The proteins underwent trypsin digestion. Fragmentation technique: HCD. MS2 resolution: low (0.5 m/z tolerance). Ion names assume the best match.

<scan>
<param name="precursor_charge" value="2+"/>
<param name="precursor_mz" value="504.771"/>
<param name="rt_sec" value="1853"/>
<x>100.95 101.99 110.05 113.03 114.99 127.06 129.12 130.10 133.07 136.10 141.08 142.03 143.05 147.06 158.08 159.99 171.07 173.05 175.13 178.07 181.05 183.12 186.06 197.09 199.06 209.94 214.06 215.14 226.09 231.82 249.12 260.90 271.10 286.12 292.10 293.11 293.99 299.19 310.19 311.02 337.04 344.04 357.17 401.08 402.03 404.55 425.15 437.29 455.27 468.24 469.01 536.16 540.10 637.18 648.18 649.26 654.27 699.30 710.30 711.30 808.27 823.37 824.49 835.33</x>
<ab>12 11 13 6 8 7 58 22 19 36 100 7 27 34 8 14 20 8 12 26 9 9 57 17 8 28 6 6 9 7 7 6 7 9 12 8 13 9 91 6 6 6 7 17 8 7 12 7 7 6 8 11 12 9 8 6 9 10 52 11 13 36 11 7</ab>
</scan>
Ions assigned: y1-H2O 129.12, immonium Y 136.10, y1 147.06, a1 158.08, b1 186.06, y2-H2O 292.10, b2 299.19, y2 310.19, y3 425.15, y4 540.10, b6 699.30, y6 710.30, y6 M+1 711.30, y7 823.37, y7 M+1 824.49
Proposed peptide: [+57.0215]-KLGLDDYK
Match confidence: 0.65
Alternatives: K[+57.0215]LGLDDYK 0.25
The doubt is over which residue is modified.
Precursor neutral mass: 1007.527 Da